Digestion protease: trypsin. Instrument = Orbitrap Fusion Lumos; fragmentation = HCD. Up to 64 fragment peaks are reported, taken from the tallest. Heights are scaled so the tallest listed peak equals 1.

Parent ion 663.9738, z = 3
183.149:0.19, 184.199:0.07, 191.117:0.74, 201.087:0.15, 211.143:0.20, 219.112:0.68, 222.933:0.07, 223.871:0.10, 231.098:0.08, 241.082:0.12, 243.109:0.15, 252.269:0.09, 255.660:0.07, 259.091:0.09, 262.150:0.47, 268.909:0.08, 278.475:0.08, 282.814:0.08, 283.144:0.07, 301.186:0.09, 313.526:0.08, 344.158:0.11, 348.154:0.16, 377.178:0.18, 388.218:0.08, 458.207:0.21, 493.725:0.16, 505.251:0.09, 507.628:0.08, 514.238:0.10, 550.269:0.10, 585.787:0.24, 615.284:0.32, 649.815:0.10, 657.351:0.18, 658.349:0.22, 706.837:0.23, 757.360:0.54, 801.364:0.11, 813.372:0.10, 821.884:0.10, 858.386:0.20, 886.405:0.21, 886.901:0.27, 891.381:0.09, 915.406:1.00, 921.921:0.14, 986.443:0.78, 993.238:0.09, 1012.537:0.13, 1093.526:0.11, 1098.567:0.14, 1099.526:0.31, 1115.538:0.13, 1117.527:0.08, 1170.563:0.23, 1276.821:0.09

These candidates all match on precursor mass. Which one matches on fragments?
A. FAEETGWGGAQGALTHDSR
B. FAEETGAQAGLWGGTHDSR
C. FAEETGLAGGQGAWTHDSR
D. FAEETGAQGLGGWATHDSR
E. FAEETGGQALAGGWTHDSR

FAEETGGQALAGGWTHDSR (E). Matched ions (b and y): 11 for A, 13 for B, 12 for C, 16 for D and 23 for E.

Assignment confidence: 99%
Peaks accounted for: 915.406 (y8); 986.443 (y9); 191.117 (a2); 219.112 (b2); 757.360 (y15^2); 262.150 (y2); 615.284 (y5); 1099.526 (y10); 886.901 (y17^2+i); 585.787 (y11^2); 1170.563 (y11); 706.837 (y14^2); 458.207 (y8^2); 886.405 (y17^2); 858.386 (y7); 377.178 (y3); 348.154 (b3); 493.725 (y9^2); 201.087 (int(AE)); 243.109 (int(GGQ)); 921.921 (y18^2); 241.082 (int(EE-H2O)); 801.364 (y6); 344.158 (int(TGGQ)); 821.884 (y16^2); 514.238 (y4); 813.372 (y16-NH3^2); 649.815 (y12^2); 550.269 (y10^2); 891.381 (b9); 259.091 (int(EE)); 231.098 (int(ET))